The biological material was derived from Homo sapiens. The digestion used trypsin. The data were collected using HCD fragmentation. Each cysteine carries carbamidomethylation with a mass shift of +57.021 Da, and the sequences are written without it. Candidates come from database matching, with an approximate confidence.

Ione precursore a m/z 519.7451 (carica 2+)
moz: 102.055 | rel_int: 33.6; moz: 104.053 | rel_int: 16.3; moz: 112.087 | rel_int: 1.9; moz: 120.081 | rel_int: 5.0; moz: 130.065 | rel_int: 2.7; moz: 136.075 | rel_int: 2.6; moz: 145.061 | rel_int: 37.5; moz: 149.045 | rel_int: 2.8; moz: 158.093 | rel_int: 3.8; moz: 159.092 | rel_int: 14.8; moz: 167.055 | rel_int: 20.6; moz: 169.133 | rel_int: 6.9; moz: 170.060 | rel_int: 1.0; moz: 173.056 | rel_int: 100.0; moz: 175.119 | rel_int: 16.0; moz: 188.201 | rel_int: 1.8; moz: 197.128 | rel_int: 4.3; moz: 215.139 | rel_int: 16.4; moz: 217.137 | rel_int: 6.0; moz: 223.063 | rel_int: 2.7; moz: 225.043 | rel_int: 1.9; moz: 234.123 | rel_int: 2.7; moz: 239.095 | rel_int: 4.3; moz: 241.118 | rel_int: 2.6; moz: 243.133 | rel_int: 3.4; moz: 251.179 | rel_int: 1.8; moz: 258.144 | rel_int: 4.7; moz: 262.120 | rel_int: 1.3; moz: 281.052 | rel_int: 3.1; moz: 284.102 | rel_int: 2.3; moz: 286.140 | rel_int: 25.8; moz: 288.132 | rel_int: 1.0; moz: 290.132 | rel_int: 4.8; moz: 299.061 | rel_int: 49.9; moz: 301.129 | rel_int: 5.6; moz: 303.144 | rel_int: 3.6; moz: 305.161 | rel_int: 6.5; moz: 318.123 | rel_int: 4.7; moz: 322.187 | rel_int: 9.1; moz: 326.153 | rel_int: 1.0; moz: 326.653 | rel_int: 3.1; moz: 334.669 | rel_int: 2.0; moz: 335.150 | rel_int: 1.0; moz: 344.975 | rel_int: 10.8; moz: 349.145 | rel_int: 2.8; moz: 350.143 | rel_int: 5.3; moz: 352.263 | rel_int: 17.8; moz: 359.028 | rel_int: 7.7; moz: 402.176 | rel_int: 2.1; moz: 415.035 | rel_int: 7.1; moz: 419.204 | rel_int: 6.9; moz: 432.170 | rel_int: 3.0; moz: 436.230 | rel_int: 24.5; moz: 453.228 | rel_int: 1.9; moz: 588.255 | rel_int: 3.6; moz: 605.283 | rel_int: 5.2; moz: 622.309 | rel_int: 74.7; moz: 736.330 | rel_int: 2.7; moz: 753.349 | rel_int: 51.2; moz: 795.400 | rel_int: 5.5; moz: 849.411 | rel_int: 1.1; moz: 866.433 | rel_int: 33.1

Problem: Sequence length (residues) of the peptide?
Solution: Peptide length = 7 residues.

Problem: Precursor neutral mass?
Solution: Multiplying (m/z − 1.00728) by 2 gives a neutral mass of 1037.476 Da.

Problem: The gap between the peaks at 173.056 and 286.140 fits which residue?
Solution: Here the gap is 113.084, a match for leucine or isoleucine (L/I) with its residue mass of 113.084.

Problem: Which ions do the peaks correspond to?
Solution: 175.119 (y(1)+ +R) | 322.187 (y(2)+ +F) | 436.230 (y(3)+ +N) | 622.309 (y(4)+ +W) | 753.349 (y(5)+ +M) | 866.433 (y(6)+ +L) | 173.056 (b(1)+ +(carb)-E) | 286.140 (b(2)+ +L) | 158.093 (y(1)-NH3+) | 305.161 (y(2)-NH3+) | 419.204 (y(3)-NH3+) | 605.283 (y(4)-NH3+) | 303.144 (y(4)-NH3++) | 736.330 (y(5)-NH3+) | 849.411 (y(6)-NH3+) | 145.061 (a(1)+) | 258.144 (a(2)+) | 234.123 (int NF-CO) | 262.120 (int NF) | 301.129 (int WN) | 432.170 (int MWN) | 102.055 (E immonium) | 104.053 (M immonium) | 112.087 (R-NH3 immonium) | 120.081 (F immonium) | 159.092 (W immonium)

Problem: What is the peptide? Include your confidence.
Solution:
1) (carb)-ELMWNFR, secure

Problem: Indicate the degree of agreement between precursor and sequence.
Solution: The calculated value is m/z 519.7449, and the resulting error is +0.3 ppm.

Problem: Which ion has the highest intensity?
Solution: Peak at m/z 173.056, assigned b(1)+: the first residue (E), charge 1+.